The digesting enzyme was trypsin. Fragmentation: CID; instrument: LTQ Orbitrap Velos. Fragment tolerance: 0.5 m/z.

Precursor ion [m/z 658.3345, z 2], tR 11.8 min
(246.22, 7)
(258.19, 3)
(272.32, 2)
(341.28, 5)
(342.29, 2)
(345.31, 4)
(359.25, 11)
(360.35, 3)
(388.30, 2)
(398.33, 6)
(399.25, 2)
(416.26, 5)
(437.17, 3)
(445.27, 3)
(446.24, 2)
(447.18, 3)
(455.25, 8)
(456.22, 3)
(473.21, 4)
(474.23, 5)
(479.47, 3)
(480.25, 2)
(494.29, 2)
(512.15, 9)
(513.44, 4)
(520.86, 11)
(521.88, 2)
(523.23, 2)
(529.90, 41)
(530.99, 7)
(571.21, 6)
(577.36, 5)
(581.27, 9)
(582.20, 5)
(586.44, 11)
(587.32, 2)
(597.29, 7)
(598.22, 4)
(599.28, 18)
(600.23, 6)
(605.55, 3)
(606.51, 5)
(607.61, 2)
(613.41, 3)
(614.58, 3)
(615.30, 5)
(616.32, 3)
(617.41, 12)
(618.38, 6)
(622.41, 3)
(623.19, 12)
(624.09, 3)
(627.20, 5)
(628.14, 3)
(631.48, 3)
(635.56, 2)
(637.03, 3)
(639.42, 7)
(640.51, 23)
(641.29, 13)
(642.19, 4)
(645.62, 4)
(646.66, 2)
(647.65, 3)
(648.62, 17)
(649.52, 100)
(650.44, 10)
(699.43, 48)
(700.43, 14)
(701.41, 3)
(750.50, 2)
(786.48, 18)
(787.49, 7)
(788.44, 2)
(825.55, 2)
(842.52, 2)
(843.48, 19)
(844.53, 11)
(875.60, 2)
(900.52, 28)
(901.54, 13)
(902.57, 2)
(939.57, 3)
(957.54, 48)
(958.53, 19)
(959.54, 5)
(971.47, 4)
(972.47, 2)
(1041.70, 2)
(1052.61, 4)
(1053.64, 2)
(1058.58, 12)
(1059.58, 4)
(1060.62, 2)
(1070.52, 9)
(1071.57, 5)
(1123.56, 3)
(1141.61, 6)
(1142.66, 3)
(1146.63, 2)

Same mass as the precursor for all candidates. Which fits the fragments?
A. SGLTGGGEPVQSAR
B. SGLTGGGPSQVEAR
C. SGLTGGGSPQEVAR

C

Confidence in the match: firm, 99%
Assignments:
649.52 → p-H2O++
699.43 → y6
957.54 → y10
529.90 → y11++
900.52 → y9
843.48 → y8
958.53 → y10 isotope
786.48 → y7
599.28 → b8-H2O
700.43 → y6 isotope
901.54 → y9 isotope
1058.58 → y11
617.41 → b8
586.44 → y12++
520.86 → y11-H2O++
844.53 → y8 isotope
359.25 → b4
1070.52 → b12
455.25 → b6-H2O
246.22 → y2
787.49 → y7 isotope
1141.61 → b13
600.23 → b8-H2O isotope
618.38 → b8 isotope
398.33 → b5-H2O
474.23 → y4
416.26 → b5
1071.57 → b12 isotope
341.28 → b4-H2O
1059.58 → y11 isotope
345.31 → y3
1052.61 → b12-H2O
473.21 → b6
971.47 → b11
360.35 → b4 isotope
1142.66 → b13 isotope
1123.56 → b13-H2O
939.57 → y10-H2O
445.27 → a6
258.19 → b3
1053.64 → b12-H2O isotope
842.52 → b10
388.30 → a5
972.47 → b11 isotope